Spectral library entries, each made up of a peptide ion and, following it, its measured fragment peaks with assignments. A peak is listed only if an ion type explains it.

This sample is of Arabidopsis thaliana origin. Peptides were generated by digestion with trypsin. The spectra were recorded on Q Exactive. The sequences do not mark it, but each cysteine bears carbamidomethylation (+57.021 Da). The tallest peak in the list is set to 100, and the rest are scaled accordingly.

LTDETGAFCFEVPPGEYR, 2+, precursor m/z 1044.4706
175.119	25.27 y1
197.129	3.64 b2-H2O
217.082	4.13 internal TD
284.124	1.08 internal PGE
338.181	18.86 y2
700.342	2.65 y6-H2O
701.326	21.39 y6-NH3
718.352	100.00 y6
817.415	19.20 y7
946.461	10.47 y8
1093.540	8.44 y9
1253.563	15.44 y10
1400.638	15.13 y11
1528.708	10.89 y13
Chance of being right: 0.99